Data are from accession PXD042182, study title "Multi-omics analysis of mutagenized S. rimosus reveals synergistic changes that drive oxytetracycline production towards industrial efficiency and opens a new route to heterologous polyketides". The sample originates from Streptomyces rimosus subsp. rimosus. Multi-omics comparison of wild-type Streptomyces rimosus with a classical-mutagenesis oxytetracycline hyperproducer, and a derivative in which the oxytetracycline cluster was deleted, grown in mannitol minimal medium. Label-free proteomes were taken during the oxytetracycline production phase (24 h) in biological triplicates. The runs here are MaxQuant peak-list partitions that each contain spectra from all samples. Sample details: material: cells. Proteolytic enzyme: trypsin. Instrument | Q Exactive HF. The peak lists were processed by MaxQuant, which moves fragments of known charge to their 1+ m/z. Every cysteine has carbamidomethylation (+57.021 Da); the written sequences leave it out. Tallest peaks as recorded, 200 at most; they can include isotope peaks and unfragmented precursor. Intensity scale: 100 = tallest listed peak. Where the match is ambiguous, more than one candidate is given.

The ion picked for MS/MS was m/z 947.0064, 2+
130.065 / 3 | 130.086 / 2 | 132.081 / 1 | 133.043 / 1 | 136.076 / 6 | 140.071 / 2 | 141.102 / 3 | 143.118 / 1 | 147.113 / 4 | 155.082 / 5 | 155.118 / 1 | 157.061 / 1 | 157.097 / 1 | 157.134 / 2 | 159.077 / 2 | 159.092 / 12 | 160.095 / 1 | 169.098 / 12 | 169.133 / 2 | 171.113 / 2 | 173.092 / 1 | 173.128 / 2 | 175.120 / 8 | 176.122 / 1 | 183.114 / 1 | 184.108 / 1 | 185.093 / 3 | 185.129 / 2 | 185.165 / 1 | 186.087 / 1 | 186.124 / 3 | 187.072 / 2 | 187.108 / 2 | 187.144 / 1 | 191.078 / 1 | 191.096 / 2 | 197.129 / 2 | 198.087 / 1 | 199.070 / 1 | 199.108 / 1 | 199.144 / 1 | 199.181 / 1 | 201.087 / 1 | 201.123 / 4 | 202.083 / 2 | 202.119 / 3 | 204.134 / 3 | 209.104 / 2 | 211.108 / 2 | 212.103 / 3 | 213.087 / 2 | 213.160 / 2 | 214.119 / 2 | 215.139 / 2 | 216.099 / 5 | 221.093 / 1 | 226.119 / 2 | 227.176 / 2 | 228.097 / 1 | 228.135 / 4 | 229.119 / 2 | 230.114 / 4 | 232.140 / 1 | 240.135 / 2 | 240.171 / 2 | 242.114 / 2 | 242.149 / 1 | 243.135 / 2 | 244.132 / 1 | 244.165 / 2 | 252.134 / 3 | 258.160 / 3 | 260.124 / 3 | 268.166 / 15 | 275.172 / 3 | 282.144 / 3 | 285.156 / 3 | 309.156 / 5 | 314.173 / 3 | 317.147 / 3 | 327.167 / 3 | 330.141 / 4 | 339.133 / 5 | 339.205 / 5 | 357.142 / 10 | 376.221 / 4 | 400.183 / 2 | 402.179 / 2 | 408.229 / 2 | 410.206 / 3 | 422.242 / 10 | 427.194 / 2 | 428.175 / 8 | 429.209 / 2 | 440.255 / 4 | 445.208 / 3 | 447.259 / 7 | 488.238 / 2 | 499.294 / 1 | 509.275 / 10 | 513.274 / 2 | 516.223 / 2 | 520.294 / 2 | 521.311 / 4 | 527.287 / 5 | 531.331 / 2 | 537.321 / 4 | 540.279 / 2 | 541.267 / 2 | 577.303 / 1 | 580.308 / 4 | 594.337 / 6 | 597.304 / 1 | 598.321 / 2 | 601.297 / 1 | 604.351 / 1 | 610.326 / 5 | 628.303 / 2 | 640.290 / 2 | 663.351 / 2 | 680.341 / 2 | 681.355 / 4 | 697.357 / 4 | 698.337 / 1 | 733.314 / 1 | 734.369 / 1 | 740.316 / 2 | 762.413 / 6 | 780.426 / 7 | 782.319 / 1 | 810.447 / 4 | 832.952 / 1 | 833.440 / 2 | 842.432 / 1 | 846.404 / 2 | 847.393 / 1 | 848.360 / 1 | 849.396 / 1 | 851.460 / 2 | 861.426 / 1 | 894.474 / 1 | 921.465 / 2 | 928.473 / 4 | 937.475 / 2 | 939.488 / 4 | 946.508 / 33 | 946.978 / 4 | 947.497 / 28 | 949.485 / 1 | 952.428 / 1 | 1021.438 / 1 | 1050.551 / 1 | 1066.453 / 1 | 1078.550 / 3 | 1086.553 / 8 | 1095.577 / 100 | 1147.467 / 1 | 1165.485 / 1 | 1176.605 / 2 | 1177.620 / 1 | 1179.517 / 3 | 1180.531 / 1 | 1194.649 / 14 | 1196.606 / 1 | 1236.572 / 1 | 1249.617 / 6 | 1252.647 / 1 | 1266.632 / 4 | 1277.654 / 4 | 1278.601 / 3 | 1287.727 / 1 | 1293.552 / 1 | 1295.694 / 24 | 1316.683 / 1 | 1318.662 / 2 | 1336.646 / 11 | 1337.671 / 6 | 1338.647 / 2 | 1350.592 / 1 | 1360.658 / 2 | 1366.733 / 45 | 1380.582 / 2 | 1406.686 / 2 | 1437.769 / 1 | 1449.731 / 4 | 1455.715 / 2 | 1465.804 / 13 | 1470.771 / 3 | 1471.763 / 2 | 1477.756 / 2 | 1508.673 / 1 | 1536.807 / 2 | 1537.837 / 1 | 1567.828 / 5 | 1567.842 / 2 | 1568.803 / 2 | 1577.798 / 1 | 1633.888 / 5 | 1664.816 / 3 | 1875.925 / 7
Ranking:
- TGTPAVATVPFAWGPPPAR	0.99
Modifications: none; Molecular formula: C89H133N23O23; Theoretical neutral mass: 1891.9945 Da; Matched intensity: 44%; Bond coverage: 12 of 18; Taxon: Streptomyces rimosus; Precursor neutral mass: 1891.998 Da
Peak assignments: y10 (1095.577), y13 (1366.733), y12 (1295.694), internal PAV (268.166), y11 (1194.649), y14 (1465.804), immonium W (159.092), internal PA (169.098), b6-H2O (509.275), y1 (175.120), y7 (780.426), y6 (594.337), internal PAVA (339.205), internal GP (155.082), b6 (527.287), y16 (1633.888), y5 (537.321), internal PAVAT (440.255), b7-H2O (580.308), b8-H2O (681.355), internal TV (201.123), b3 (260.124), b5-H2O (410.206), internal GPP (252.134), y10-NH3 (1078.550), internal GTPA (327.167), internal PA-CO (141.102), internal AV (171.113), y5-NH3 (520.294), b2 (159.077), y8 (851.460), internal VP-CO (169.133), internal TV-CO (173.128), b3-H2O (242.114), b7 (598.321), internal VP (197.129), internal AT (173.092), internal TP (199.108), y6-NH3 (577.303), internal AVA (242.149), internal TV-H2O (183.114), y1 isotope (176.122), internal AV-CO (143.118), immonium W isotope (160.095)